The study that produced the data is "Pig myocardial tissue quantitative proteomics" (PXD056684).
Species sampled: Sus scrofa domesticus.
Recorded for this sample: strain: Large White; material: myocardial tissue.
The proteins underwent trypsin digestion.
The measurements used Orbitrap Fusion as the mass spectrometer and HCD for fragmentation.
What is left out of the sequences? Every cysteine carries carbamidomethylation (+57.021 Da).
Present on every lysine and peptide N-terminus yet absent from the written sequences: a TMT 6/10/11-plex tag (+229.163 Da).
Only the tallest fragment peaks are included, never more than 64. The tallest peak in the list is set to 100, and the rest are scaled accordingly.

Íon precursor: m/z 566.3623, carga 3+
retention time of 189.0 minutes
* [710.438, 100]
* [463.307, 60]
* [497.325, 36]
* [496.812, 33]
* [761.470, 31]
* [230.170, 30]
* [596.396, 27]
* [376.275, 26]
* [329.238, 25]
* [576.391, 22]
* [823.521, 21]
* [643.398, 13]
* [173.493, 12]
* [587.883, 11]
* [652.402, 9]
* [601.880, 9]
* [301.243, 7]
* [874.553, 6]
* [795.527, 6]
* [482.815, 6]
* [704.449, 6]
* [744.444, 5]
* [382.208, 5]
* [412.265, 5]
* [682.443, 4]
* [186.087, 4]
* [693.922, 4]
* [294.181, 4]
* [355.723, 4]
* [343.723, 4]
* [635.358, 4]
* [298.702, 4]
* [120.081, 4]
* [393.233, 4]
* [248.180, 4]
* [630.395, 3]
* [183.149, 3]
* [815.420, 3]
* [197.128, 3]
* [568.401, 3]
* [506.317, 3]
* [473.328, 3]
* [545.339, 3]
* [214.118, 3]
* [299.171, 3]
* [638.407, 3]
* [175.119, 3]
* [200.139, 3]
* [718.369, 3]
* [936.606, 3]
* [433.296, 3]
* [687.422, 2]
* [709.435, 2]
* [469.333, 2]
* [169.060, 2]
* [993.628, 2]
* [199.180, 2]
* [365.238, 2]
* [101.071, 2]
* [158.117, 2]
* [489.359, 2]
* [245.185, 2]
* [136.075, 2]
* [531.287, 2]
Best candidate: VPAVNILGQLSK (very high)
Chemical formula: C72[13C]8H139N17[15N]2O20 | Calculated mass: 1696.0653 Da | Precursor error: -0.1 ppm | Explained intensity: 71% | Bonds covered: 10 of 11 | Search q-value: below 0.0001 | Residues the ladder does not order: P2-A3
Fragment assignments:
* [710.438, 100] <b5>
* [463.307, 60] <y2>
* [497.325, 36] <b3>
* [496.812, 33] <?>
* [761.470, 31] <y5>
* [230.170, 30] <whole tag>
* [596.396, 27] <b4>
* [376.275, 26] <y1>
* [329.238, 25] <b1>
* [576.391, 22] <y3>
* [823.521, 21] <b6>
* [643.398, 13] <?>
* [173.493, 12] <?>
* [587.883, 11] <?>
* [652.402, 9] <?>
* [601.880, 9] <?>
* [301.243, 7] <a1>
* [874.553, 6] <y6>
* [795.527, 6] <a6>
* [482.815, 6] <?>
* [704.449, 6] <y4>
* [744.444, 5] <y5-NH3>
* [382.208, 5] <internal PAVN>
* [412.265, 5] <?>
* [682.443, 4] <a5>
* [186.087, 4] <internal GQ>
* [693.922, 4] <?>
* [294.181, 4] <?>
* [355.723, 4] <?>
* [343.723, 4] <y4-H2O++>
* [635.358, 4] <?>
* [298.702, 4] <?>
* [120.081, 4] <?>
* [393.233, 4] <?>
* [248.180, 4] <?>
* [630.395, 3] <?>
* [183.149, 3] <?>
* [815.420, 3] <?>
* [197.128, 3] <?>
* [568.401, 3] <a4>
* [506.317, 3] <?>
* [473.328, 3] <?>
* [545.339, 3] <?>
* [214.118, 3] <internal VN>
* [299.171, 3] <internal LGQ>
* [638.407, 3] <?>
* [175.119, 3] <?>
* [200.139, 3] <?>
* [718.369, 3] <?>
* [936.606, 3] <b7>
* [433.296, 3] <?>
* [687.422, 2] <y4-NH3>
* [709.435, 2] <?>
* [469.333, 2] <a3>
* [169.060, 2] <?>
* [993.628, 2] <b8>
* [199.180, 2] <?>
* [365.238, 2] <?>
* [101.071, 2] <Imm-Q>
* [158.117, 2] <?>
* [489.359, 2] <?>
* [245.185, 2] <?>
* [136.075, 2] <?>
* [531.287, 2] <?>